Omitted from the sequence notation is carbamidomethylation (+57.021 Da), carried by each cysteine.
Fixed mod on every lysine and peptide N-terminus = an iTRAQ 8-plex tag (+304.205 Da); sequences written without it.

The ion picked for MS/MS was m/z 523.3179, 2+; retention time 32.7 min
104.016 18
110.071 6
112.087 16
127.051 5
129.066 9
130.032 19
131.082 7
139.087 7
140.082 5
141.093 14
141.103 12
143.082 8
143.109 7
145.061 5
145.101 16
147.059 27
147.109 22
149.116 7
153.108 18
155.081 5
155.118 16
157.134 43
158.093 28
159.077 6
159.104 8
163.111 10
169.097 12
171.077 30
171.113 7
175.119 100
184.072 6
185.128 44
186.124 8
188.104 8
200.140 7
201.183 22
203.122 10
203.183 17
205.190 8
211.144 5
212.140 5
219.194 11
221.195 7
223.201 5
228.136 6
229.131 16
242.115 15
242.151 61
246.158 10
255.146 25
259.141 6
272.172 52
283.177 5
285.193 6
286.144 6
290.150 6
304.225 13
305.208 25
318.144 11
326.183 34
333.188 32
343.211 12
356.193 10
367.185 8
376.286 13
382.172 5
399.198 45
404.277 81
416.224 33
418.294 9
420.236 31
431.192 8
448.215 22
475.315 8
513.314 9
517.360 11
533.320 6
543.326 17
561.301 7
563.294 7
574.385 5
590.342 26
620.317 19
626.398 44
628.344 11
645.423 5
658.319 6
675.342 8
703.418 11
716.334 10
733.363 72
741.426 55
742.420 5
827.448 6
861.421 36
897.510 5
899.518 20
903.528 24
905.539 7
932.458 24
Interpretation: DLGLPAR [95%]
Formula: C39[13C]7H80N13[15N]O13
Error: -2.1 ppm
Bond coverage: 6 of 6
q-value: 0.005
Assigned peaks: [(175.119, "y1"), (626.398, "y6"), (326.183, "y3-NH3"), (420.236, "b1"), (158.093, "y1-NH3"), (590.342, "b3"), (112.087, "Imm-R-NH3"), (229.131, "y2-NH3"), (343.211, "y3"), (703.418, "b4"), (246.158, "y2"), (513.314, "y5"), (533.320, "b2")]

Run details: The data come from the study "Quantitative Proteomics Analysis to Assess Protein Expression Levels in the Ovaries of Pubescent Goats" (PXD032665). The sample derives from Capra hircus. The study compares ovarian protein abundance between prepubertal and pubertal goats of an indigenous breed to find proteins linked to puberty onset. Left ovaries from three prepubertal and three pubertal goats were labelled with iTRAQ, pooled and analysed together by LC-MS/MS. The proteins were cleaved with trypsin. Mass spectrometer: Q Exactive HF.